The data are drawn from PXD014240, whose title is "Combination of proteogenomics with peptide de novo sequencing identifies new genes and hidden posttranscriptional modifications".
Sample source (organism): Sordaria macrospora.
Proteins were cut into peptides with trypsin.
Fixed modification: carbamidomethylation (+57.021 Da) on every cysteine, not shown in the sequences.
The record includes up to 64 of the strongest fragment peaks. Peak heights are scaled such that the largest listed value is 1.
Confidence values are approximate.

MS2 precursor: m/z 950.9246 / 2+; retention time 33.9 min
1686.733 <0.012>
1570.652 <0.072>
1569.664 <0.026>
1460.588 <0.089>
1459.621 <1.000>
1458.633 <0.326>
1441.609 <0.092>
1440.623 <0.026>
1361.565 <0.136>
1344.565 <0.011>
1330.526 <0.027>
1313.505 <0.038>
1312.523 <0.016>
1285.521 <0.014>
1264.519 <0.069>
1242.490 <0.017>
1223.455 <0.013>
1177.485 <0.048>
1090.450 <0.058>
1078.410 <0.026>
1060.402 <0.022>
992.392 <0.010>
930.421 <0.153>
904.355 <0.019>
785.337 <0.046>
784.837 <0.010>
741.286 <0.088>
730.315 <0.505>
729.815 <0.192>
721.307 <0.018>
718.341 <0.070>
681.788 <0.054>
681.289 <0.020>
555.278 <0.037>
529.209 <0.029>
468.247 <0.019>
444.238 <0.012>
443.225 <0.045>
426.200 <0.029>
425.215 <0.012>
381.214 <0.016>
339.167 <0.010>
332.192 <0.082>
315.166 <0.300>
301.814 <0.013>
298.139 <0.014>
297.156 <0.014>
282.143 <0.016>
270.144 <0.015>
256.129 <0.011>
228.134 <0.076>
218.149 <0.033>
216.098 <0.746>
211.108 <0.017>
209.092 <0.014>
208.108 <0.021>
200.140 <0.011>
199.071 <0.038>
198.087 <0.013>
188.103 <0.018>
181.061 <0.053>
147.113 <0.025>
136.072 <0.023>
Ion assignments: 147.113 y1 +K | 218.149 y2 +A | 381.214 y3 +Y | 468.247 y4 +S | 555.278 y5 +S | 718.341 y6 +Y | 930.421 y8 +PD | 1090.450 y9 +C | 1177.485 y10 +S | 1264.519 y11 +S | 1361.565 y12 +P | 681.289 y12^2+ | 1458.633 y13 +P | 729.815 y13^2+ | 216.098 b2 +SQ | 315.166 b3 +V | 443.225 b4 +Q | 200.140 y2-H2O | 1440.623 y13-H2O | 1441.609 y13-NH3 | 721.307 y13-NH3^2+ | 1569.664 y14-NH3 | 784.837 y14-H2O^2+ | 785.337 y14-NH3^2+ | 198.087 b2-H2O | 199.071 b2-NH3 | 297.156 b3-H2O | 298.139 b3-NH3 | 425.215 b4-H2O | 426.200 b4-NH3 | 188.103 a2 | 228.134 QV internal | 282.143 PPS internal | 529.209 PPSSC internal
ID: SQVQPPSSCPDYSSYAK
Certainty: high, 99%
Alternative assignments: -
Mods: only the fixed ones
Elemental formula: C81H121N21O30S
Explained intensity: 55%
Bonds covered: 14 of 16
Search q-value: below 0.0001
Measured neutral mass: 1899.835 Da
Residues whose order the peaks leave open: S1-Q2, P10-D11